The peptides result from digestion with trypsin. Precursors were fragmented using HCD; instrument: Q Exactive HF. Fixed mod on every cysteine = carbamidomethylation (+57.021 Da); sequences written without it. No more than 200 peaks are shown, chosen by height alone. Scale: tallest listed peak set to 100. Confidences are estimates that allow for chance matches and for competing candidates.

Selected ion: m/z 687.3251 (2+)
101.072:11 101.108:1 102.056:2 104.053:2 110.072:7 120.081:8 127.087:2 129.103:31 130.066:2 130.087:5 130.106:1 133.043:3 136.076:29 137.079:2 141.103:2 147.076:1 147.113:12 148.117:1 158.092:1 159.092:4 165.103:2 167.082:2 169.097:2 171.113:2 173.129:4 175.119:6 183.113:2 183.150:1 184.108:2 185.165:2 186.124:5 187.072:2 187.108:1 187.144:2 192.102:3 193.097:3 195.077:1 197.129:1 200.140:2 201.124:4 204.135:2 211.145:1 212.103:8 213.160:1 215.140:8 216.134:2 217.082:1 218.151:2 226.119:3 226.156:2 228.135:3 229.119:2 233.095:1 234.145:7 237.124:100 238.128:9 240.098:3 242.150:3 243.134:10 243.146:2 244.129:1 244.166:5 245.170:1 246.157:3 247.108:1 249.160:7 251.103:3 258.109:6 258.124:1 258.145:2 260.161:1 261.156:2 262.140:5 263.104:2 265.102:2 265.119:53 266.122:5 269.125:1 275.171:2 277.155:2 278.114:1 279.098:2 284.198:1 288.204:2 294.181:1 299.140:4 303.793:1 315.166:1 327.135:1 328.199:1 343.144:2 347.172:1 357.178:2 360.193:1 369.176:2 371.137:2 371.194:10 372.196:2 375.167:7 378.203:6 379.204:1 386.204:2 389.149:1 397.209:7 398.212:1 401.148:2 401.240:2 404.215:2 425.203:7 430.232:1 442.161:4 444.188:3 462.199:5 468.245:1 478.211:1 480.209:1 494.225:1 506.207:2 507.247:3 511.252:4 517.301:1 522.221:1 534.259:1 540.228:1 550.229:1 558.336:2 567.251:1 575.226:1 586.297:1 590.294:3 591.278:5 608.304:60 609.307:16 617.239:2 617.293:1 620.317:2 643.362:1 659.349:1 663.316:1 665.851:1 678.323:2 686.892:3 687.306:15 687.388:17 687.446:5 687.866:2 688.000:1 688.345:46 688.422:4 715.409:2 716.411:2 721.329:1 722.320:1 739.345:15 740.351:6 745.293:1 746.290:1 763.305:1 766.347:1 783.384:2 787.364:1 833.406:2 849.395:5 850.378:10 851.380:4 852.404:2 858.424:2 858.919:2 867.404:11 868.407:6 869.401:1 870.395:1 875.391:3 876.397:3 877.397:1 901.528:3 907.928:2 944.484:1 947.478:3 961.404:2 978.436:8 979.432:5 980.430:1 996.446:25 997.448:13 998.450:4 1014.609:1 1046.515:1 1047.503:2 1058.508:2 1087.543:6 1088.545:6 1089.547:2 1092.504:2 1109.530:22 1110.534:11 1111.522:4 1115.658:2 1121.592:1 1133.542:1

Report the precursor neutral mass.
Subtract 1.00728 from the m/z and multiply the result by 2: 1372.636 Da.

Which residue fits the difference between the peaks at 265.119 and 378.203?
Gap: 113.084 | Match: leucine or isoleucine (L/I) | Residue mass: 113.084

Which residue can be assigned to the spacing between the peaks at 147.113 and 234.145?
The residue mass of serine (S) is 87.032, which matches the gap of 87.032.

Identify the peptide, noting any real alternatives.
TYIEQMPNYSK
Conf.: 99%

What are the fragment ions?
mz,ion
147.113,y1
234.145,y2
397.209,y3
511.252,y4
608.304,y5
739.345,y6
867.404,y7
996.446,y8
1109.530,y9
265.119,b2
378.203,b3
507.247,b4
766.347,b6
129.103,y1-H2O
130.087,y1-NH3
216.134,y2-H2O
494.225,y4-NH3
590.294,y5-H2O
591.278,y5-NH3
721.329,y6-H2O
722.320,y6-NH3
849.395,y7-H2O
850.378,y7-NH3
425.203,y7-H2O^2
978.436,y8-H2O
1092.504,y9-NH3
247.108,b2-H2O
360.193,b3-H2O
617.293,b5-H2O
237.124,a2
678.323,prec-H2O^2
184.108,int(PN-CO)
212.103,int(PN)
215.140,int(IE-CO)
240.098,int(EQ-H2O)
243.134,int(IE)
249.160,int(YI-CO)
251.103,int(YS)
258.109,int(EQ)
277.155,int(YI)
278.114,int(NY)
343.144,int(MPN)
371.137,int(EQM-H2O)
371.194,int(IEQ)
375.167,int(PNY)
389.149,int(EQM)
462.199,int(PNYS)
506.207,int(MPNY)
534.259,int(YIEQ)
101.072,Imm-Q
101.108,Imm-K
102.056,Imm-E
104.053,Imm-M
136.076,Imm-Y
130.106,y1-H2O iso1
137.079,Imm-Y iso1
148.117,y1 iso1
238.128,a2 iso1
266.122,b2 iso1
372.196,int(IEQ) iso1
379.204,b3 iso1
398.212,y3 iso1
609.307,y5 iso1
740.351,y6 iso1
851.380,y7-NH3 iso1
868.407,y7 iso1
979.432,y8-H2O iso1
980.430,y8-H2O iso2
997.448,y8 iso1
998.450,y8 iso2
1110.534,y9 iso1

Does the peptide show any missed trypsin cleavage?
No site was missed.